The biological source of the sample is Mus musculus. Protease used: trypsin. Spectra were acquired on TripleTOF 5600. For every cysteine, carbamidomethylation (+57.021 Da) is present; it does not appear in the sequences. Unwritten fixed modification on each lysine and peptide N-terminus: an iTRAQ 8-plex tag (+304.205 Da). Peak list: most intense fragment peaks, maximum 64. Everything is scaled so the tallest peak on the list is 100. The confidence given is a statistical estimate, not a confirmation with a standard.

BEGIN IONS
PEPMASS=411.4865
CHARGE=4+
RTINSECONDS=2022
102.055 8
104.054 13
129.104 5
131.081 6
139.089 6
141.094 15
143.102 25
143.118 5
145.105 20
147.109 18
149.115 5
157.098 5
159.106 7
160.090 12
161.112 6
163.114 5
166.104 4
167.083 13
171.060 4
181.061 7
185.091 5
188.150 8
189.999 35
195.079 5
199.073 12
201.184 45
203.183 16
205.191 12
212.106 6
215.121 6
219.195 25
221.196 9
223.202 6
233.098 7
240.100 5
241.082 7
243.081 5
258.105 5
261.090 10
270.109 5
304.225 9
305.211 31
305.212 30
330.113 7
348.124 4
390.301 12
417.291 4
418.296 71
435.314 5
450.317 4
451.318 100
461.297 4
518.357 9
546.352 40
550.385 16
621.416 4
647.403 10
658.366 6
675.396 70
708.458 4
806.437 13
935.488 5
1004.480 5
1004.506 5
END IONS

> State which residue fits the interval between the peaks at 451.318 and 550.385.
The step is 99.067; valine (V) has residue mass 99.068 and matches it.

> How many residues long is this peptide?
9 amino acid residues.

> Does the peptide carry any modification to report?
No, none to report.

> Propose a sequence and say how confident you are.
1) LQEMESAVK	firm

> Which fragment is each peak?
451.318 y1, 418.296 b1, 675.396 b3, 546.352 b2, 305.212 tag ion, 550.385 y2, 806.437 b4, 104.054 imm M, 390.301 a1, 647.403 a3, 261.090 int EM, 518.357 a2, 102.055 imm E, 330.113 int MES-H2O, 658.366 b3-NH3, 1004.506 b6-H2O, 258.105 int QE, 243.081 int EM-H2O, 240.100 int QE-H2O, 708.458 y4, 348.124 int MES

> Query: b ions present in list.
b1, b2, b3 and b4.

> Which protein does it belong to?
Myosin-9 (Myh9, Q8VDD5), residues 1794 to 1802.

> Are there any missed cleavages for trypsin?
No missed cleavages.

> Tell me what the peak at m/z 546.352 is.
m/z: 546.352 | Ion: b2 | Description: the first 2 residues (LQ), charge 1+